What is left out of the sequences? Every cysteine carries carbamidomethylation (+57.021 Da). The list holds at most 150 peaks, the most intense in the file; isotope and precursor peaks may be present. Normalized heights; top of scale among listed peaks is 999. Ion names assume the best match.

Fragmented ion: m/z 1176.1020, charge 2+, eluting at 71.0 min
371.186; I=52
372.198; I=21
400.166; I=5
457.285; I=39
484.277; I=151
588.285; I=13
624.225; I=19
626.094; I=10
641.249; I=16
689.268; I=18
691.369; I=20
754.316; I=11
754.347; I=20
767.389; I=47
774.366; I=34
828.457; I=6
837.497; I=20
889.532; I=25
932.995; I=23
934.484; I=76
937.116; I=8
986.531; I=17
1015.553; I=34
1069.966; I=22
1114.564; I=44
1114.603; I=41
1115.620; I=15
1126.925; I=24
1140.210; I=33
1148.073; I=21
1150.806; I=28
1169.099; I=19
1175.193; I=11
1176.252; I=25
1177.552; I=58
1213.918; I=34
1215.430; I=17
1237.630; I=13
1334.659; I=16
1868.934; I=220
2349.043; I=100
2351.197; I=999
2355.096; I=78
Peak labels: 371.186 is b4; 484.277 is b5; 767.389 is b8; 934.484 is y17++; 1114.603 is y10; 1237.630 is b12; 1334.659 is b13; 2351.197 is p
Sequence: IADAIPGENNELPESTEITLPK (60%)
Neutral mass: 2350.189 Da

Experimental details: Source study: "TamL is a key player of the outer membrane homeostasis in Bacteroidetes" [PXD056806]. The analysed material came from Flavobacterium johnsoniae. Recorded for this sample: medium: CYE medium. The protease here was trypsin. Recorded on timsTOF Pro.